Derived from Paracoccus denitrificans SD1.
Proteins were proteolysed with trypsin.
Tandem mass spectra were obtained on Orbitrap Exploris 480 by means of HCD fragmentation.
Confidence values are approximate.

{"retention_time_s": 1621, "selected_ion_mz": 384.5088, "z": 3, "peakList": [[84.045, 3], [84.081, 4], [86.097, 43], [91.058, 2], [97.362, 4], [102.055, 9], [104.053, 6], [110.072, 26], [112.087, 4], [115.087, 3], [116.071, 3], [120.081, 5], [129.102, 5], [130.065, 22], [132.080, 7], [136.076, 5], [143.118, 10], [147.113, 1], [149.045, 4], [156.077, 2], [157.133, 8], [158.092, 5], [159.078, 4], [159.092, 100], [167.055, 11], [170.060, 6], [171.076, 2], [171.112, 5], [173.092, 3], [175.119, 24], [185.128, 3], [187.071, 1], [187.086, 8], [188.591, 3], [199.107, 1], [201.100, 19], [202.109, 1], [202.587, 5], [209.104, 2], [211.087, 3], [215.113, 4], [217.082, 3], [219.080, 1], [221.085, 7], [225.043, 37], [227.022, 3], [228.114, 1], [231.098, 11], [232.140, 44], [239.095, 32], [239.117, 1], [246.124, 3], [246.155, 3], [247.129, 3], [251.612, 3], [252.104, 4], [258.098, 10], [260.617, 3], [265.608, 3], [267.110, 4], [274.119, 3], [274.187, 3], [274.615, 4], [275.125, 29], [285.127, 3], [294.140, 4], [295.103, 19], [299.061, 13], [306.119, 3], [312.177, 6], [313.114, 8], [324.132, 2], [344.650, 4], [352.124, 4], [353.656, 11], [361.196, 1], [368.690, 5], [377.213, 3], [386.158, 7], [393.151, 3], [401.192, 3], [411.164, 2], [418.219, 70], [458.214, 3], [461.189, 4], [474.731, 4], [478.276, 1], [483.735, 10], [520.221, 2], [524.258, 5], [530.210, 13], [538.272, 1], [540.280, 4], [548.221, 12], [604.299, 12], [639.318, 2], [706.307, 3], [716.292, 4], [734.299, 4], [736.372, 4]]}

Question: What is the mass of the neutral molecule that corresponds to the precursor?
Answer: Multiplying (m/z − 1.00728) by 3 gives a neutral mass of 1150.505 Da.

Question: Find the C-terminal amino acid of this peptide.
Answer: It is arginine (R).

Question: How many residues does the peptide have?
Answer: 9 amino acid residues.

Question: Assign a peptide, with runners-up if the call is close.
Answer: HHEGSWWGR, probability 99%

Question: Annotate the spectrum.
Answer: 84.045 is E-H2O immonium, 102.055 is E immonium, 110.072 is H immonium, 112.087 is R-NH3 immonium, 158.092 is y(1)-NH3, 159.078 is int. EG-CO, 159.092 is W immonium, 175.119 is y(1), 187.071 is int. EG, 201.100 is y(3)-NH3^2, 202.587 is b(3)^2, 215.113 is y(2)-NH3, 231.098 is b(4)^2, 232.140 is y(2), 246.124 is int. SW-CO, 247.129 is a(2), 265.608 is b(5)-H2O^2, 267.110 is int. HE, 274.119 is int. SW, 274.615 is b(5)^2, 275.125 is b(2), 294.140 is y(4)-NH3^2, 306.119 is int. HEG-H2O, 324.132 is int. HEG, 386.158 is b(3)-H2O, 401.192 is y(3)-NH3, 411.164 is int. HEGS, 418.219 is y(3), 461.189 is b(4), 530.210 is b(5)-H2O, 548.221 is b(5), 604.299 is y(4), 706.307 is a(6), 716.292 is b(6)-H2O, 734.299 is b(6)